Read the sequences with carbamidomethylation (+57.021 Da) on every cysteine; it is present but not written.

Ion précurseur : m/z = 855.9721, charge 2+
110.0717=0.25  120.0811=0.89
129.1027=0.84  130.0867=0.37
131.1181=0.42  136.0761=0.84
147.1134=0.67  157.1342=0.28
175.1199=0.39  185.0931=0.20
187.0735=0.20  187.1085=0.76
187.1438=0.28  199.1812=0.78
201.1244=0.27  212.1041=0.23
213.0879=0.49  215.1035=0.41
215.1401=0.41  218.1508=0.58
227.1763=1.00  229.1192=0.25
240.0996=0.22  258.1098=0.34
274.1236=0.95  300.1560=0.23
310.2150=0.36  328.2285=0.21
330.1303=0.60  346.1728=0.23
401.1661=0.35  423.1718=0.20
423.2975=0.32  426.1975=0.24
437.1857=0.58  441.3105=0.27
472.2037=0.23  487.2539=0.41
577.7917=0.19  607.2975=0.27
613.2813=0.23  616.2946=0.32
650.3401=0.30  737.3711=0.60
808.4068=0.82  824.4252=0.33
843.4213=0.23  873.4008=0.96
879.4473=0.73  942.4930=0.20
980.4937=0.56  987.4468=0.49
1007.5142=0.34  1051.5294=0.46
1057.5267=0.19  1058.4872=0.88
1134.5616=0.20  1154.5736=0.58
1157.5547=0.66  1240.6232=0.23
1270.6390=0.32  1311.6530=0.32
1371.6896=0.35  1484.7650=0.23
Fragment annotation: y1 +K = 147.1134, y5 = 613.2813, y7 +PY = 873.4008, y8 +N = 987.4468, y9 +A = 1058.4872, y10 +V = 1157.5547, y11 +L = 1270.6390, y12 +T = 1371.6896, y13 +L = 1484.7650, b2 +IL = 227.1763, b4 +LT = 441.3105, y1-18 = 129.1027, y1-17 = 130.0867, b4-18 = 423.2975, a2 = 199.1812, imm(Y) = 136.0761
Putative peptide: ILLTLVANPYSYTDK, confident
Modified residues: none; Calculated monoisotopic mass: 1709.9240 Da; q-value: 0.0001; Protein match: Nucleolar pre-ribosomal-associated protein 1 (URB1, O60287); Residues: 703-717; Taxon: Homo sapiens; Stretches of unproven order: P9-Y10, S11-D14

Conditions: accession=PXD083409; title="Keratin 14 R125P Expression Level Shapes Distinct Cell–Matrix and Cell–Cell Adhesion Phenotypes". In terms of species, the sample is from Homo sapiens. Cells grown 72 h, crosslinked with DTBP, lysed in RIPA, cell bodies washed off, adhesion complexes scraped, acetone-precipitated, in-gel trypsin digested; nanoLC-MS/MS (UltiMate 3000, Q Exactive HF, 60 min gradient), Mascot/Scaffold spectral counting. Conditions of this sample: material: integrin adhesion complexes from keratinocytes; time: 72 h culture; extract: DTBP-crosslinked integrin adhesion complex isolation, in-gel trypsin digestion. Digestion enzyme: trypsin. Note that the instrument was Q Exactive HF.